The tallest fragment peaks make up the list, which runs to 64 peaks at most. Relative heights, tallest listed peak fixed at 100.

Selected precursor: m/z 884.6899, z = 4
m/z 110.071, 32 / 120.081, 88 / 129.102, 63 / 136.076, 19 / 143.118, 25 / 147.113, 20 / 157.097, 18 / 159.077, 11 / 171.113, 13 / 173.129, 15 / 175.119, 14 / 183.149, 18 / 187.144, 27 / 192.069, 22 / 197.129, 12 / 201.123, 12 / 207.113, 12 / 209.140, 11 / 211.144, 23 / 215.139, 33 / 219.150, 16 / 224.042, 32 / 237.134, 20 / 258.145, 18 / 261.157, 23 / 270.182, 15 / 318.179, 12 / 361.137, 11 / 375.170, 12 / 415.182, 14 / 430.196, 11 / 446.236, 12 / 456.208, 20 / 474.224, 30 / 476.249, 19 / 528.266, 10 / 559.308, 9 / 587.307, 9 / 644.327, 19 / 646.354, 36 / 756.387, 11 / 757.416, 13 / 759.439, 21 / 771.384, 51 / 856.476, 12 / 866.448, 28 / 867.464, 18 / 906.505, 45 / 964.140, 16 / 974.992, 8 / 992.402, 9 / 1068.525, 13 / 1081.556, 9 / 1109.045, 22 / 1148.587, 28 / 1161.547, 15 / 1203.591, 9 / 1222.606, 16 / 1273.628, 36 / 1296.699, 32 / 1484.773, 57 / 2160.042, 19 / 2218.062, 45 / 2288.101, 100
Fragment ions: 110.071 (immonium H); 120.081 (immonium F); 129.102 (y1-H2O); 143.118 (internal-IG-CO); 147.113 (y1); 157.097 (internal-GV); 159.077 (internal-TG); 171.113 (internal-IG); 173.129 (internal-IS-CO); 187.144 (a2); 197.129 (b2-H2O); 201.123 (internal-IS); 209.140 (internal-HV-CO); 215.139 (b2); 237.134 (internal-HV); 258.145 (internal-GIS); 318.179 (y3); 361.137 (internal-TGSD); 456.208 (b5-H2O); 474.224 (b5); 476.249 (y5); 559.308 (a6); 587.307 (b6); 644.327 (b7); 646.354 (y7); 757.416 (b8); 759.439 (y8); 906.505 (y9); 964.140 (b29+++); 1109.045 (y22++); 1222.606 (y25++); 1296.699 (y13); 2160.042 (y21); 2288.101 (y23)
Peptide candidates:
  LTGSDIGISFTGVAGPDAQEGHEPGHVFIGISANGK 90%
PTMs: none
Formula: C155H239N43O52
Share of listed intensity explained: 59%
Bonds covered: 16 of 35
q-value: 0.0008
Source protein: Putative competence-damage inducible protein (cinA, P46323)
Species: Bacillus subtilis
Precursor neutral mass: 3534.730 Da
Stretches of unproven order: L1-T2, G3-D5, S9-T11, G12-V13, P16-E23, P24-V27, G30-I31, S32-A33, N34-G35

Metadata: The sample material stems from Bacillus subtilis subsp. subtilis str. 168. Digestion was done with trypsin. Source instrument: Q Exactive.